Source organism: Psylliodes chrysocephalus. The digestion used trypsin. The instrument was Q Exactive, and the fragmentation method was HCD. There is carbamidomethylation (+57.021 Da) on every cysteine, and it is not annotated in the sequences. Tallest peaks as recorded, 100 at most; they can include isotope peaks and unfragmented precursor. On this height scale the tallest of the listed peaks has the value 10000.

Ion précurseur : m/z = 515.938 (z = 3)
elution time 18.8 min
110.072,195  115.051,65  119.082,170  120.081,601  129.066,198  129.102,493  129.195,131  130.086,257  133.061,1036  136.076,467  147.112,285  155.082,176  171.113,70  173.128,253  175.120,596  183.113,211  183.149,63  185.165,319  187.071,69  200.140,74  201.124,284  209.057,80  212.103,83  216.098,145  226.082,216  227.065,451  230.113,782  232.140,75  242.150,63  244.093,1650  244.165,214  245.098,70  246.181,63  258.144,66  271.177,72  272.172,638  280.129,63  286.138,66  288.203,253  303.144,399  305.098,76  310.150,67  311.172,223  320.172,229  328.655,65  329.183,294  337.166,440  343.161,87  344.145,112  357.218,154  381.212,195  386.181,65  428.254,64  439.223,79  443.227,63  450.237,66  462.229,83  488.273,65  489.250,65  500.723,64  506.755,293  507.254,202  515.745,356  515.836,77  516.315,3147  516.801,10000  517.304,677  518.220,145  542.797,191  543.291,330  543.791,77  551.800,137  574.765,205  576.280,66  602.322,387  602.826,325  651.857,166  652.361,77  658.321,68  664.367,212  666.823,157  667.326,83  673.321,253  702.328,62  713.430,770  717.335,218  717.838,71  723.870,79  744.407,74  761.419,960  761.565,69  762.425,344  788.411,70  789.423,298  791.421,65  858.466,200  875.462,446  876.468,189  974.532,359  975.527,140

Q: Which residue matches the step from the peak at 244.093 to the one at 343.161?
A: A residue mass of 99.068, that of valine (V), matches the observed gap of 99.068.

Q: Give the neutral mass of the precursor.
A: 1544.792 Da, calculated as (m/z − 1.00728) × 3.

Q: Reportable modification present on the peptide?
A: Modifications to report: none.

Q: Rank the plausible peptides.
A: DQVTQVNPPKYEK, probability 99%

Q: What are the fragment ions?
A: 244.093 b2+, 761.419 y6+, 129.102 y1-H2O+, 136.076 Imm-Y, 227.065 b2-NH3+, 875.462 y7+, 602.322 y10++, 974.532 y8+, 762.425 y6+ isotope, 543.291 y9-NH3++, 602.826 y10++ isotope, 329.183 int. QVT, 147.112 y1+, 130.086 y1-NH3+, 311.172 int. VNP, 226.082 b2-H2O+, 664.367 y5+, 381.212 y6++, 542.797 y9-H2O++, 876.468 y7+ isotope, 651.857 y11++, 216.098 a2+, 975.527 y8+ isotope, 551.800 y9++, 343.161 b3+, 439.223 y3+, 543.791 y9-NH3++ isotope, 652.361 y11++ isotope, 245.098 b2+ isotope, 258.144 y2-H2O+, 428.254 int. VTQV, 443.227 int. TQVN

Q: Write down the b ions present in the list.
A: b2 and b3.

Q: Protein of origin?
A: Myosin heavy chain, muscle (PSYICH_LOCUS1747, A0A9P0CBR1), residues 76 to 88.